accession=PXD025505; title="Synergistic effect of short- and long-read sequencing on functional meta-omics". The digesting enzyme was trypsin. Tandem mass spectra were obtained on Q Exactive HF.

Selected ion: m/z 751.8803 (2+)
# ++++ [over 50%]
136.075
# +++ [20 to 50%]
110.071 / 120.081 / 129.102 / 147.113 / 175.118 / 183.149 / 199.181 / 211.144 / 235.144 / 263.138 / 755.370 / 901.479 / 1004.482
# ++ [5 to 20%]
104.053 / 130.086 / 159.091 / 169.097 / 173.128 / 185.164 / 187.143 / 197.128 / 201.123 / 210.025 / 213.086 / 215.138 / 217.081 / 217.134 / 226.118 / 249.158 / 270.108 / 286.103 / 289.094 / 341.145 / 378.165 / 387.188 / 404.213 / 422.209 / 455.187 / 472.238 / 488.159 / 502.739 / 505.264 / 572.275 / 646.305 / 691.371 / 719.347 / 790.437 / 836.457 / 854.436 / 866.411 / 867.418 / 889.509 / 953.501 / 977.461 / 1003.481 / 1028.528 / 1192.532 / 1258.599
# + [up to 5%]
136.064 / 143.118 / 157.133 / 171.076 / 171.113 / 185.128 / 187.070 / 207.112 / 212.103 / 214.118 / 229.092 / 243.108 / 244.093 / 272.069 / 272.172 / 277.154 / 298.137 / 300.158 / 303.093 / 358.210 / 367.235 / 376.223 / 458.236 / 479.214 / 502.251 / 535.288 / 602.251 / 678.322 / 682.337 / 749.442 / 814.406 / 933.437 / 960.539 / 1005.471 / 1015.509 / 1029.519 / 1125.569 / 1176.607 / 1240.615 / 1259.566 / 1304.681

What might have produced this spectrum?
YVDTAVVGYLM[Oxidation]QK, confident

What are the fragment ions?
| m/z | ion |
|---|---|
| 104.053 | M immonium |
| 129.102 | y1-H2O |
| 130.086 | y1-NH3 |
| 136.075 | Y immonium |
| 147.113 | y1 |
| 235.144 | a2 |
| 263.138 | b2 |
| 358.210 | y3-CH4SO |
| 378.165 | b3 |
| 387.188 | internal VDTA |
| 422.209 | y3 |
| 479.214 | b4 |
| 535.288 | y4 |
| 691.371 | y6-CH4SO |
| 755.370 | y6 |
| 790.437 | y7-CH4SO |
| 854.436 | y7 |
| 889.509 | y8-CH4SO |
| 953.501 | y8 |
| 1240.615 | y11 |